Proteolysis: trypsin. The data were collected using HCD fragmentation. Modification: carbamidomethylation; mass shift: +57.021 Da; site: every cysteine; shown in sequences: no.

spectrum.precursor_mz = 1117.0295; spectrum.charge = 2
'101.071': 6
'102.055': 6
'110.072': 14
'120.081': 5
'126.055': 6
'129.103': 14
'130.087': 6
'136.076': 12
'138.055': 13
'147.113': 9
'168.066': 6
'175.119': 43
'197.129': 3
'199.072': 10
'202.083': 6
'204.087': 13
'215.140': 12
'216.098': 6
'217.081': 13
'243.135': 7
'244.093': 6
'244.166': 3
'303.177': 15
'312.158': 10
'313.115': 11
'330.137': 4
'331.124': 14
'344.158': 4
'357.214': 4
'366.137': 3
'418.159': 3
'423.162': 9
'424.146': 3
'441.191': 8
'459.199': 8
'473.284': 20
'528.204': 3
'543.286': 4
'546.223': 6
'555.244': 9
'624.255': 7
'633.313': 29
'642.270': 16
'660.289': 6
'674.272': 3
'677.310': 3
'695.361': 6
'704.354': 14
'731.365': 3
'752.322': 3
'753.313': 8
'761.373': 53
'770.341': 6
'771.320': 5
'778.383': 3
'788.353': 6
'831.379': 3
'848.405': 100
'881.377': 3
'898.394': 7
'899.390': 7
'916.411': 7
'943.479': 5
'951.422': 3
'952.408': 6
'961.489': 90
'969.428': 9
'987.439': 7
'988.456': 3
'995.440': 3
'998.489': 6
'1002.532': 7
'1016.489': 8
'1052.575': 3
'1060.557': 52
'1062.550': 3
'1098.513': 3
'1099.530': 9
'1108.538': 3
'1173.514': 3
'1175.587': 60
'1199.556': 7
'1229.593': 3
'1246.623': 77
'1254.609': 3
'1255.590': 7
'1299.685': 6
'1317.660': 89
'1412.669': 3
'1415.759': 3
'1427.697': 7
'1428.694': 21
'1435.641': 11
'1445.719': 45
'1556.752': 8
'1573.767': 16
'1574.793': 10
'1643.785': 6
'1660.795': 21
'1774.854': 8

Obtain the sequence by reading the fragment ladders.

With a charge of 2+, the precursor at m/z 1117.0295 amounts to 2232.044 Da as a neutral molecule.

With water plus a proton (19.018) as the starting point, the y ladder from the C-terminus reads:
y1 175.119: +156.101 = R
y2 303.177: +128.058 = Q
y4 473.284: +170.107 = a gap that may be A + V, or G + L/I (this step gives no order)
y5 633.313: +160.029 = C(+57.02)
y6 704.354: +71.041 = A
y7 761.373: +57.019 = G
y8 848.405: +87.032 = S
y9 961.489: +113.084 = L/I
y10 1060.557: +99.068 = V
y11 1175.587: +115.030 = a gap consistent with D
y12 1246.623: +71.036 = A
y13 1317.660: +71.037 = A
y14 1445.719: +128.059 = Q
y15 1573.767: +128.048 = Q
y16 1660.795: +87.028 = S
y17 1774.854: +114.059 = N
Taking the last y ion from MH+ leaves 458.20 = an unassigned stretch

The b-ion series, read from the N-terminus, with a start of 1.007 (one proton):
b2 243.135: +242.128 = a gap that may be E + L/I, or K + N (this step gives no order)
b? 660.289: +417.154 = an unassigned stretch
b? 987.439: +327.150 = an unassigned stretch
b? 1173.514: +186.075 = a gap that may be W, or A + D, or E + G (this step gives no order)

Given the precursor mass, the b ion at 243.135 and the y ion at 1774.854 break bonds that are 216.07 apart: a gap that may be D + T, or E + S (this step gives no order)

The steps fix [242.128 Da][216.07 Da]NSQQAA[115.030 Da]VLSGAC[170.107 Da]QR, where a mass stands for residues that they leave open. Any L could be I.

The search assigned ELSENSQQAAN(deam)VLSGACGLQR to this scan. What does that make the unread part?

- EL: calculated 242.127, observed 242.128
- SE: calculated 216.075, observed 216.07
- N(deam): calculated 115.027, observed 115.030
- GL: calculated 170.106, observed 170.107
Total: 2232.044 Da calculated, 2232.044 Da from the precursor.

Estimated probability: 0.99
Explained peaks:
y1 175.119
y2 303.177
y4 473.284
y5 633.313
y6 704.354
y7 761.373
y8 848.405
y9 961.489
y10 1060.557
y11 1175.587
y12 1246.623
y13 1317.660
y14 1445.719
y15 1573.767
y16 1660.795
y17 1774.854
b2 243.135
b6 660.289
b9 987.439
b11 1173.514
y8-NH3 831.379
y9-H2O 943.479
y12-NH3 1229.593
y14-H2O 1427.697
y14-NH3 1428.694
y15-NH3 1556.752
y15-H2O^2 778.383
y16-NH3 1643.785
b3-H2O 312.158
b5-H2O 555.244
b6-H2O 642.270
b7-NH3 771.320
b8-H2O 898.394
b9-H2O 969.428
a1 102.055
a2 215.140
int. SE-H2O 199.072
int. NS 202.083
int. SQ 216.098
int. SE 217.081
int. EN 244.093
int. SEN-H2O 313.115
int. SEN 331.124
int. SQQ 344.158
int. VLSG 357.214
int. SENS 418.159
int. CGLQ 459.199
immonium Q 101.071
b8-H2O M+1 899.390